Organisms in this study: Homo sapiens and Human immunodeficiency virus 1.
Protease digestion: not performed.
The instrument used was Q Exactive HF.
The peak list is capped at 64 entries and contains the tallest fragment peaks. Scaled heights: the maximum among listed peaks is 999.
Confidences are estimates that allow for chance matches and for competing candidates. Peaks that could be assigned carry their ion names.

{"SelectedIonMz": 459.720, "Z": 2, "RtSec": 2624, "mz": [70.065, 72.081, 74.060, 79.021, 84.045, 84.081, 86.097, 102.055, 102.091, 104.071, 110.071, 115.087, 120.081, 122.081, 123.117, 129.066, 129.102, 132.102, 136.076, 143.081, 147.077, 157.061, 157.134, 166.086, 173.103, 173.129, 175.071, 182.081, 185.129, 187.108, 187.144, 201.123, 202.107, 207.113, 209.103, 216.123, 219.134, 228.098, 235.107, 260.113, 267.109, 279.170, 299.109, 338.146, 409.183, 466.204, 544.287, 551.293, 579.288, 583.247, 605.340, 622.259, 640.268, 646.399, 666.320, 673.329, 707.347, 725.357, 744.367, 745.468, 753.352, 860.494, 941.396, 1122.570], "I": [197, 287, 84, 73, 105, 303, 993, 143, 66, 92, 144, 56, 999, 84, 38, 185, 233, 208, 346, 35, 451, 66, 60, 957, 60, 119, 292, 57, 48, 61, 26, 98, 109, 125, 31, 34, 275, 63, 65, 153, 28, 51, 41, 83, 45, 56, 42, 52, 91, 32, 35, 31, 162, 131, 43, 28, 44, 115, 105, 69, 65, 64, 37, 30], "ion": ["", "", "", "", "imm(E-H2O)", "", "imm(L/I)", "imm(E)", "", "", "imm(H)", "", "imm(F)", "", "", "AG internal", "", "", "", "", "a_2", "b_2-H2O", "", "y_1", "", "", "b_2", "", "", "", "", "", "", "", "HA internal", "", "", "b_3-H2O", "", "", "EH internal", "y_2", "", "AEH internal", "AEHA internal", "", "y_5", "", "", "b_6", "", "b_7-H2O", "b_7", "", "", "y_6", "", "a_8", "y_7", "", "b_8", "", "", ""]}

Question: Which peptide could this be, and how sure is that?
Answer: SSAEHAGLF [99%]

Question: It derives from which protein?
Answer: Short/branched chain specific acyl-CoA dehydrogenase, mitochondrial (ACADSB, P45954, Homo sapiens), residues 209 to 217.